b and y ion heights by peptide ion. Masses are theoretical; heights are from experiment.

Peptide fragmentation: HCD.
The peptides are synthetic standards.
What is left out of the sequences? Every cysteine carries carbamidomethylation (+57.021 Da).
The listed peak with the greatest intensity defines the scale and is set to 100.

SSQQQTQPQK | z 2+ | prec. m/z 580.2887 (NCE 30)
(147.113,17) = y1
(175.071,7) = b2
(303.130,5) = b3
(372.224,100) = y3
(431.188,12) = b4
(500.283,4) = y4
(559.247,4) = b5
(601.330,24) = y5
(660.295,4) = b6
(729.389,24) = y6
(788.353,4) = b7
(857.448,32) = y7
(985.506,7) = y8

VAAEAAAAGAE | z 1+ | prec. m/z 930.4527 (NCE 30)
(148.060,8) = y1
(242.150,26) = b3
(276.119,11) = y3
(347.156,14) = y4
(371.193,22) = b4
(418.193,12) = y5
(442.230,47) = b5
(489.230,15) = y6
(513.267,100) = b6
(584.304,94) = b7
(655.341,37) = b8
(712.362,36) = b9
(783.400,12) = b10

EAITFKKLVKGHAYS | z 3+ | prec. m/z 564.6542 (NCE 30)
(106.050,29) = y1
(201.087,89) = b2
(269.113,73) = y2
(314.171,13) = b3
(415.219,7) = b4
(437.743,7) = y8²⁺
(477.209,4) = y4
(501.790,4) = y9²⁺
(534.231,13) = y5
(565.838,82) = y10²⁺
(639.372,31) = y11²⁺
(662.326,36) = y6
(676.906,11) = b12²⁺
(689.896,100) = y12²⁺
(712.425,33) = b13²⁺
(746.438,78) = y13²⁺
(761.394,20) = y7
(781.956,13) = y14²⁺
(874.478,13) = y8
(1002.573,11) = y9